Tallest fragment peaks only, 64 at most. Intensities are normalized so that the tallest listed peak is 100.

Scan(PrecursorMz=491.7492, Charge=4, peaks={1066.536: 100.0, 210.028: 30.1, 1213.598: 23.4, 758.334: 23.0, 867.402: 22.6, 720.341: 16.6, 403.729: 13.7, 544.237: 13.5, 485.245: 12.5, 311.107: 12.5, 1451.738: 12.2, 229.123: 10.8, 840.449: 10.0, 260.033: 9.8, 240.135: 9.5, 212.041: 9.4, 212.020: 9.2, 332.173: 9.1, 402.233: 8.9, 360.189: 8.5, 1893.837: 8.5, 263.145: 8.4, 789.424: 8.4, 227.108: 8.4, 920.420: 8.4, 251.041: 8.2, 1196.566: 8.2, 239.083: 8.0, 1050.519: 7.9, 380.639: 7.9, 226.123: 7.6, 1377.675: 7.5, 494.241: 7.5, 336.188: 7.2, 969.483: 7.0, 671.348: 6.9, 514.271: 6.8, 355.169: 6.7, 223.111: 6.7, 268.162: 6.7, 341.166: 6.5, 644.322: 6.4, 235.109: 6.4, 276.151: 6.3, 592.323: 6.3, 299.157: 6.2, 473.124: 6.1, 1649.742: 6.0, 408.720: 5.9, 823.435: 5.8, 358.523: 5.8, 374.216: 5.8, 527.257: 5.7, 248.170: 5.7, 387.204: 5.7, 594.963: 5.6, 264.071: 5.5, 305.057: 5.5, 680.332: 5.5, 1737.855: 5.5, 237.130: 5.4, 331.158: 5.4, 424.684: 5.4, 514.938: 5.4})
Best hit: M[+15.9949]YLAQKFPENRFFEK
Posterior probability: 0.99
Modified residues: oxidation on M1
Theoretical neutral mass: 1962.9662 Da
Mass error: +0.8 ppm
Intensity explained: 32%
Bonds covered: 7 of 14
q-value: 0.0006
Source protein: Lon protease homolog, mitochondrial (PIM1, P36775)
Location: 983-997
Stretches of unproven order: M1-Y2, A4-Q5, N10-K15
Assignments: 840.449 [y(6)], 969.483 [y(7) +E], 485.245 [y(7)²⁺], 1066.536 [y(8) +P], 1213.598 [y(9) +F], 671.348 [y(10)²⁺ +K], 514.271 [y(12)³⁺ +AQ], 311.107 [b(2) +M[+15.9949]Y], 1196.566 [y(9)-NH3], 1451.738 [y(11)-H2O], 1377.675 [b(11)-NH3], 644.322 [internal PENRF]

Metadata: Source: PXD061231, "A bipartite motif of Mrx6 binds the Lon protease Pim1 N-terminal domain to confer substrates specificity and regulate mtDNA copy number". Taxonomy: Saccharomyces cerevisiae. Sample conditions: material: mitochondria. The sample was digested using trypsin. Acquired on impact II. Charge deconvolution was applied to those fragments whose charge was readable.